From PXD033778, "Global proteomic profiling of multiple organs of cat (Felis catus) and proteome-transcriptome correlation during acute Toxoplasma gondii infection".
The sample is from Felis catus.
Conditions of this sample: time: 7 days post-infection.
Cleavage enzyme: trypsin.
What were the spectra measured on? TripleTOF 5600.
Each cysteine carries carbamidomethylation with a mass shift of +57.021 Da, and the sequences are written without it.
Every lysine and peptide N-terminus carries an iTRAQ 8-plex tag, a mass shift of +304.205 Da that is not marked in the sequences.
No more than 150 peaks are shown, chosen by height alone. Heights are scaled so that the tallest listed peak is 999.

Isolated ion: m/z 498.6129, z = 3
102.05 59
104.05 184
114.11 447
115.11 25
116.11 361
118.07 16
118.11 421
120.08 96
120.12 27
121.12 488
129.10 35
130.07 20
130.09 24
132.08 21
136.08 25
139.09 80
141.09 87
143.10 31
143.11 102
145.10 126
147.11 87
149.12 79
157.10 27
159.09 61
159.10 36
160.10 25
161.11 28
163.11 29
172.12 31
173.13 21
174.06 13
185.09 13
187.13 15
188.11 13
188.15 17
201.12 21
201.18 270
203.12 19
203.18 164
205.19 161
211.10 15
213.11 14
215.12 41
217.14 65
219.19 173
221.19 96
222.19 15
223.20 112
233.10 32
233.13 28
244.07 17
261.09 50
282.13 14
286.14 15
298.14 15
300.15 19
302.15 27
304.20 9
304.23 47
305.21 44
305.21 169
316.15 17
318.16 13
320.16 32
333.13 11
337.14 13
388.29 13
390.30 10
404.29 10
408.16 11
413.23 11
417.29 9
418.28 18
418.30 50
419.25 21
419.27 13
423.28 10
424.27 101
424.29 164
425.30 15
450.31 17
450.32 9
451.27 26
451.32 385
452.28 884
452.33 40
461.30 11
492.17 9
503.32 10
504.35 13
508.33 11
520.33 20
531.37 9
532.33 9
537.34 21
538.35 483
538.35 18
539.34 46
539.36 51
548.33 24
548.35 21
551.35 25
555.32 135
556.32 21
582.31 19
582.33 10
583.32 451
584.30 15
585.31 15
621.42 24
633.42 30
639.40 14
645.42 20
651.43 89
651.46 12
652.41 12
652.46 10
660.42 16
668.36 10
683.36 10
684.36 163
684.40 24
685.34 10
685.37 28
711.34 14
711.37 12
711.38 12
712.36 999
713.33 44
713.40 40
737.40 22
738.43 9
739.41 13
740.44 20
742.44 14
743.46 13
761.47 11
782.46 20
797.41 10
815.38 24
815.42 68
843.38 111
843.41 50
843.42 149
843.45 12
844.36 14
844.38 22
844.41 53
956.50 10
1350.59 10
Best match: FMEMLSK
Probability correct: 0.99
Calculated mass: 1492.8243 Da
Mass error: -5.0 ppm
Intensity explained: 59%
Bond coverage: 6 of 6
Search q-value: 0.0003
Organism: Felis catus
Residues the ladder does not order: none
Ion assignments: 102.05 [immonium E], 104.05 [immonium M], 114.11 [reporter], 115.11 [reporter], 116.11 [reporter], 118.11 [reporter], 120.12 [reporter], 121.12 [reporter], 173.13 [int(LS-CO)], 201.12 [int(LS)], 233.10 [int(ME-CO)], 261.09 [int(ME)], 305.21 [tag ion], 424.29 [a1], 451.32 [y1], 452.28 [b1], 538.35 [y2], 555.32 [a2], 583.32 [b2], 633.42 [y3-H2O], 651.43 [y3], 684.36 [a3], 685.37 [a3 isotope], 712.36 [b3], 782.46 [y4], 843.41 [b4]